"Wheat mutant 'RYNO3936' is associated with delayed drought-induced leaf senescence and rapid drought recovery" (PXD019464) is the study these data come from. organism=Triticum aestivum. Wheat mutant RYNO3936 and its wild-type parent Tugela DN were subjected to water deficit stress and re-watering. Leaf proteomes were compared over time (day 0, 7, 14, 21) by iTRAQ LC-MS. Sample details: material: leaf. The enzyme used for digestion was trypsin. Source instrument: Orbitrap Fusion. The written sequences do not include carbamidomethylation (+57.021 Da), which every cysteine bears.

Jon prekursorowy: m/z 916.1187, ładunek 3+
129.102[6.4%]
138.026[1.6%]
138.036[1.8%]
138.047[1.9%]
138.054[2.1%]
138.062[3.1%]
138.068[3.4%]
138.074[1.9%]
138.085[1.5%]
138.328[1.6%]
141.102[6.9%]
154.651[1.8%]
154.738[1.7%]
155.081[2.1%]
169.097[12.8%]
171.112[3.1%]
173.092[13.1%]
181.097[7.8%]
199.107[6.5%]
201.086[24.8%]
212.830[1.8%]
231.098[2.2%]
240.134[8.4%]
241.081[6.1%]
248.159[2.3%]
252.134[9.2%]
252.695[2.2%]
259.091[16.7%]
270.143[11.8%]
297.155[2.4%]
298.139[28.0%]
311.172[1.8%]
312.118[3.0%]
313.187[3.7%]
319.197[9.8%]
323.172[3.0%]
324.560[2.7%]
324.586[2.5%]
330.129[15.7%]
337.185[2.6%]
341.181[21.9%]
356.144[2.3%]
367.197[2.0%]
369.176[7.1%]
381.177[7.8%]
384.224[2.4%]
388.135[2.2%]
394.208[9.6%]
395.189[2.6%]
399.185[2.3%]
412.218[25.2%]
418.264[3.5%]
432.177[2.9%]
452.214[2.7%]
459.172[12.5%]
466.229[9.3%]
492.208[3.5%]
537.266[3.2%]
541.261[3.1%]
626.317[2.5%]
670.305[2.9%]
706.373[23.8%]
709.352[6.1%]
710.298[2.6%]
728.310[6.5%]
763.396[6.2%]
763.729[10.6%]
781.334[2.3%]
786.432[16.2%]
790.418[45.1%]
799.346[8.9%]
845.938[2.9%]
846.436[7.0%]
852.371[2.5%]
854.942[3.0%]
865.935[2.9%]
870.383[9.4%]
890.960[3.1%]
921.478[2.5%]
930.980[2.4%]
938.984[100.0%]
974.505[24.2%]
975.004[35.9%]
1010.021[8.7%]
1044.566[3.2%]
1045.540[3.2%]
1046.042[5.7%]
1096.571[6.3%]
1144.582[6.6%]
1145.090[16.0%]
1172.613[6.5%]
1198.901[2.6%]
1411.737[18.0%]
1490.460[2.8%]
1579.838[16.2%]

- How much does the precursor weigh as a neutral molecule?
  It comes to 2745.334 Da, via (m/z − 1.00728) × 3.

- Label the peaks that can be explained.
  248.16  y2+
319.20  y3+
418.26  y4+
786.43  y8+
1172.61  y11+
1411.74  y14+
706.37  y14++
1579.84  y16+
790.42  y16++
854.94  y17++
938.98  y19++
974.51  y20++
1010.02  y21++
1045.54  y22++
1144.58  y24++
201.09  b2+
330.13  b3+
459.17  b4+
728.31  b7+
799.35  b8+
870.38  b9+
129.10  y1-H2O+
845.94  y17-H2O++
312.12  b3-H2O+
710.30  b7-H2O+
781.33  b8-H2O+
852.37  b9-H2O+
173.09  a2+
141.10  internal AP-CO
169.10  internal AP
171.11  internal AV
181.10  internal PT-H2O
199.11  internal PT
231.10  internal EE-CO
240.13  internal AAP
241.08  internal EE-H2O
252.13  internal PTA-H2O
259.09  internal EE
270.14  internal PTA
298.14  internal PAE
311.17  internal AAAP
313.19  internal AAVA
337.19  internal PAPA
341.18  internal PTAA
356.14  internal EEP
369.18  internal APAE
388.14  internal EEE
395.19  internal PAEP
399.19  internal EPTA
412.22  internal PTAAA
466.23  internal PAEPA
537.27  internal PAPAAE
626.32  internal PAAEEK
975.00  y20++ iso1
1046.04  y22++ iso1
1145.09  y24++ iso1

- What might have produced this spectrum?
  AEEEPTAAAPAEPAPAAEEKPEAAVATK
Confidence: confident, 99%
Other candidates: nothing close

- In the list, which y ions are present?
  y2, y3, y4, y8, y11, y14, y16, y17, y19, y20, y21, y22 and y24.

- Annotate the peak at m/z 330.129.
  That peak, m/z 330.129, is b3+: the first 3 residues (AEE), charge 1+.

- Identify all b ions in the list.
  b2, b3, b4, b7, b8 and b9.